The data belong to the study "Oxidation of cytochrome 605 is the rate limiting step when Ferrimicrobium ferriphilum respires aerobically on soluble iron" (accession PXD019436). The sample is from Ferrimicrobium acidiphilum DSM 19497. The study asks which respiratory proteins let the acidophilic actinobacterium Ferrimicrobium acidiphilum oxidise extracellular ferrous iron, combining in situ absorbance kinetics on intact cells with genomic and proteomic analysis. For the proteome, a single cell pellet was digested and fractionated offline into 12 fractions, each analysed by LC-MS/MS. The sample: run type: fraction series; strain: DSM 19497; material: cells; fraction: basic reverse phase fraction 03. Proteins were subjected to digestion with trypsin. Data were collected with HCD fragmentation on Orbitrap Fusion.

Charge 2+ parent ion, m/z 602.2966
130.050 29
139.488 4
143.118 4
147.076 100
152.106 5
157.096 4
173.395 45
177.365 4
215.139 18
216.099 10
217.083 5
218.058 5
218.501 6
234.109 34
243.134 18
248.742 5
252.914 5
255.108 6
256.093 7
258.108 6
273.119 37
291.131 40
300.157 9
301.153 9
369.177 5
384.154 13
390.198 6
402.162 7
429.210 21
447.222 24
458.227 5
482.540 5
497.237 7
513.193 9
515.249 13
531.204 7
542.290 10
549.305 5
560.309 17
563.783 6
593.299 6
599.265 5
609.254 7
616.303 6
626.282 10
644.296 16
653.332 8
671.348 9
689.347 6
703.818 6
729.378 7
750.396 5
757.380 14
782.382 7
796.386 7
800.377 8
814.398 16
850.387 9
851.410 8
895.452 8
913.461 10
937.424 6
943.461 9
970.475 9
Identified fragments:
y1-NH3: 130.050
y1: 147.076
a2: 215.139
y2-H2O: 216.099
y2-NH3: 217.083
y2: 234.109
b2: 243.134
int QE: 258.108
y3-H2O: 273.119
y3: 291.131
b3: 300.157
int GVGS: 301.153
b4-H2O: 369.177
y4: 390.198
int EGSQ: 402.162
y5-H2O: 429.210
y5: 447.222
int SQEL: 458.227
b5-H2O: 497.237
b5: 515.249
y6-H2O: 542.290
y6: 560.309
prec-H2O++: 593.299
b6-H2O: 626.282
b6: 644.296
y7-H2O: 671.348
y7: 689.347
a7: 729.378
b7: 757.380
b8-H2O: 796.386
y8-NH3: 800.377
b8: 814.398
b9-H2O: 895.452
b9: 913.461
y10-H2O: 943.461
b10: 970.475
Assignment: LEGSQELGVGSQ (prob. 99%)
Elemental formula: C49H82N14O21
Error: +0.6 ppm
Bonds covered: 9 of 11
Source protein: Large ribosomal subunit protein uL3 (rplC, A0A0D8FYR0)
Residues: 86-97
Precursor neutral mass: 1202.579 Da
Termini: one end was not made by the enzyme